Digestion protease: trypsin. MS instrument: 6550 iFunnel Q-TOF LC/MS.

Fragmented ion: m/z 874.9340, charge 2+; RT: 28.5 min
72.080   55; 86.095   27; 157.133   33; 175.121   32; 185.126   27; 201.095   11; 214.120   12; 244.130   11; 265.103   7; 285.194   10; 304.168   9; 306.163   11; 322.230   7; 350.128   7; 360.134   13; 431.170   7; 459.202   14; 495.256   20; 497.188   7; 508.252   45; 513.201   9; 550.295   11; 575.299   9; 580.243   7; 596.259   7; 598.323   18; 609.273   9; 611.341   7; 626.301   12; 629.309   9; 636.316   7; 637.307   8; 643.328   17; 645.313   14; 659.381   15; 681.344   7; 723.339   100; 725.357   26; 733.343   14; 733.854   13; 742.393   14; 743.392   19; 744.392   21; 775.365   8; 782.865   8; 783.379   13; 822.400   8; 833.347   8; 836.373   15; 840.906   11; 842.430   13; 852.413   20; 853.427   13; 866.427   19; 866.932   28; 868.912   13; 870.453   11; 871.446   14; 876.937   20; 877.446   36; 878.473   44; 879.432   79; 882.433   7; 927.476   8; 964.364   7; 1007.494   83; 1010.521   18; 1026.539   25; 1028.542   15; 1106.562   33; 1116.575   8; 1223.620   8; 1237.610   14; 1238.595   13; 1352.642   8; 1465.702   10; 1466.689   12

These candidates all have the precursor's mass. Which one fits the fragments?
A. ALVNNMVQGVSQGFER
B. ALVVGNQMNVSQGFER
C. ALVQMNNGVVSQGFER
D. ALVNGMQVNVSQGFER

ALVNNMVQGVSQGFER, candidate A.

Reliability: almost certain
Annotated peaks: y1 = 175.121; y4 = 508.252; y5 = 636.316; y6 = 723.339; y7 = 822.400; y8 = 879.432; y9 = 1007.494; y10 = 1106.562; y11 = 1237.610; y13 = 1465.702; y13(2+) = 733.343; y14(2+) = 782.865; b2 = 185.126; b6 = 643.328; b7 = 742.393; b8 = 870.453; b9 = 927.476; b10 = 1026.539; b5-NH3 = 495.256; b6-NH3 = 626.301; b7-NH3 = 725.357; b8-NH3 = 853.427; b12-H2O = 1223.620; a2 = 157.133; prec-NH3(2+) = 866.427; internal VN = 214.120; internal GVS = 244.130; internal NNM = 360.134; internal VNNM = 459.202; immonium V = 72.080; immonium L/I = 86.095; prec-NH3(2+) isotope = 866.932